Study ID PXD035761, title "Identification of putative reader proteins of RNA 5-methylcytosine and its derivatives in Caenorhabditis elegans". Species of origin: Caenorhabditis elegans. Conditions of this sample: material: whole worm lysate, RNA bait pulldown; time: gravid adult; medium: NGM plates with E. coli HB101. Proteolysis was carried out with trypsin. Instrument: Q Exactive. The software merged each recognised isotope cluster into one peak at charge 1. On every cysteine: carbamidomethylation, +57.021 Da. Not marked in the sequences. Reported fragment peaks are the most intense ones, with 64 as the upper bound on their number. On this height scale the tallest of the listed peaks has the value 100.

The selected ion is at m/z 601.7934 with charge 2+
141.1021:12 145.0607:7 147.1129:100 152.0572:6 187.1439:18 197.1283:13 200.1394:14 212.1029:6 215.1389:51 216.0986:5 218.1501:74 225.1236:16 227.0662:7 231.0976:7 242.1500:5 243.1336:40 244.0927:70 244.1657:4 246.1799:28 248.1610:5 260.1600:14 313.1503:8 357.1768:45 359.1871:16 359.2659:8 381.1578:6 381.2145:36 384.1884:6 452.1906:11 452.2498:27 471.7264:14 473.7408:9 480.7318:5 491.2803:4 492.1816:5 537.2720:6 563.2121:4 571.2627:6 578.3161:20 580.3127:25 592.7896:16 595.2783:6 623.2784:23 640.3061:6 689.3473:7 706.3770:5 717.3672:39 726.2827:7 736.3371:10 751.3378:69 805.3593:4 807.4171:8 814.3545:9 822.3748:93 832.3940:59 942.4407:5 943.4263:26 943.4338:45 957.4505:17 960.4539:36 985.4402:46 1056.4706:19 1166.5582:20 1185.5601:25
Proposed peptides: {"T[Formyl]IQDHQAYAK": "60%", "[Formyl]-TIQDHQAYAK": "30%"}
From protein: Nop domain-containing protein (nol-58, O45012) | Location: 195-204 | Organism: Caenorhabditis elegans
Matched peaks (first sequence): y1 147.1129, b7 822.3748, y2 218.1501, int QD 244.0927, b6 751.3378, y7 832.3940, a2 215.1389, b8 985.4402, int IQD 357.1768, b2 243.1336, y6 717.3672, y3 381.2145, y8 960.4539, y4 452.2498, y8-NH3 943.4263, y5 580.3127, b5 623.2784, b9 1056.4706, p-H2O++ 592.7896, y6++ 359.1871, b2-H2O 225.1236, y8-H2O++ 471.7264, y2-H2O 200.1394, int DHQA 452.1906, y9++ 537.2720, int QD-CO 216.0986, y8++ 480.7318, y8-H2O 942.4407, int IQ 242.1500